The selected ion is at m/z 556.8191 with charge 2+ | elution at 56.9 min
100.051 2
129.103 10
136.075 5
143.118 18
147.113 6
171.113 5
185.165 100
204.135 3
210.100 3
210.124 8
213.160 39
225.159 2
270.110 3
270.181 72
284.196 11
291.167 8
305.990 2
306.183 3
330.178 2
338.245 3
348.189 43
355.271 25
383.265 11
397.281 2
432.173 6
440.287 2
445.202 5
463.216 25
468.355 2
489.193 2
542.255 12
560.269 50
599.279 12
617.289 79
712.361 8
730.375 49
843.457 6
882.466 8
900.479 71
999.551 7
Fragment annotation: 147.113 y1 +K | 204.135 y2 +G | 291.167 y3 +S | 348.189 y4 +G | 463.216 y5 +N[+0.9840] | 560.269 y6 +P | 617.289 y7 +G | 730.375 y8 +L | 843.457 y9 +L | 900.479 y10 +G | 999.551 y11 +V | 213.160 b2 +IV | 270.181 b3 +G | 383.265 b4 +L | 129.103 y1-H2O | 330.178 y4-H2O | 445.202 y5-H2O | 542.255 y6-H2O | 599.279 y7-H2O | 712.361 y8-H2O | 882.466 y10-H2O | 185.165 a2 | 355.271 a4 | 143.118 internal-GL-CO | 171.113 internal-GL | 270.110 internal-GPN[+0.9840] | 284.196 internal-GLL
Putative IDs:
- IVGLLGPN[+0.9840]GSGK: toss-up, 50%
- IVGIIGPN[+0.9840]GSGK: toss-up, 50%
Leucine and isoleucine cannot be told apart here.
Measured neutral mass: 1111.624 Da

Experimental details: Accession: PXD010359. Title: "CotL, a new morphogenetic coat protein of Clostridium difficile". Source organism: Clostridioides difficile 630. Recorded for this sample: strain: 630; material: spores; extract: total spore proteins, urea 8 M. Proteins were proteolysed with trypsin. Instrument: Q Exactive HF (fragmentation by HCD).